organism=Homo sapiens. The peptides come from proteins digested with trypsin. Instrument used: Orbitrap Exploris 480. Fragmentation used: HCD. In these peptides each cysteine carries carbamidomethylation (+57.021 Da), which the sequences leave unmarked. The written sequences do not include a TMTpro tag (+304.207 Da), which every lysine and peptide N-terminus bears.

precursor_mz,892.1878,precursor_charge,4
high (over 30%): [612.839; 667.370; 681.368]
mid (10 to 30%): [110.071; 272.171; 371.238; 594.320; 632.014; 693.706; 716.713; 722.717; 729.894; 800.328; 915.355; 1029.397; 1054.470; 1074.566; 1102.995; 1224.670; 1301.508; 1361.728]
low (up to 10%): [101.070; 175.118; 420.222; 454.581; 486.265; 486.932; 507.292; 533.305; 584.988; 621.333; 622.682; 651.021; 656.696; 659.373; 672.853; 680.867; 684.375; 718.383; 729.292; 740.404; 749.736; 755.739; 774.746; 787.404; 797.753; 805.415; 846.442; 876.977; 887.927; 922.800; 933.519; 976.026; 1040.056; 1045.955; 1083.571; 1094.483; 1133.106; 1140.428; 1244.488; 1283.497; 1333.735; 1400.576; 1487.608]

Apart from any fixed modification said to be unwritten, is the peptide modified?
Affirmative: phosphorylation on Y25.

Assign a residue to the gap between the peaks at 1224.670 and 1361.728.
Spacing 137.058 -> histidine (H), residue mass 137.059.

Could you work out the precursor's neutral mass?
Result 3564.722 Da; calc: (m/z − 1.00728) × 4.

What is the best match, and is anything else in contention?
RHQSLSPNHPPPQLGQSVGSQNDAY[+79.9663]DVPR
Chance of being right: 99%

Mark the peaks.
175.118 = y1+; 272.171 = y2+; 371.238 = y3+; 486.265 = y4+; 729.292 = y5+; 800.328 = y6+; 915.355 = y7+; 1029.397 = y8+; 1244.488 = y10+; 1301.508 = y11+; 1400.576 = y12+; 1487.608 = y13+; 1054.470 = y19++; 1102.995 = y20++; 507.292 = b6++; 1224.670 = b8+; 612.839 = b8++; 1361.728 = b9+; 681.368 = b9++; 454.581 = b9+++; 729.894 = b10++; 486.932 = b10+++; 594.320 = b13+++; 632.014 = b14+++; 976.026 = b15++; 651.021 = b15+++; 1040.056 = b16++; 693.706 = b16+++; 1083.571 = b17++; 722.717 = b17+++; 1133.106 = b18++; 755.739 = b18+++; 774.746 = b19+++; 846.442 = b21+++; 922.800 = b23+++; 1140.428 = y9-NH3+; 1283.497 = y11-H2O+; 1045.955 = y19-NH3++; 1094.483 = y20-NH3++; 672.853 = b9-NH3++; 1074.566 = b17-H2O++; 1333.735 = a9+; 887.927 = parent-NH3++++; 420.222 = internal-PPPQ; 533.305 = internal-PPPQL; 621.333 = internal-PPQLGQ; 101.070 = imm Q; 110.071 = imm H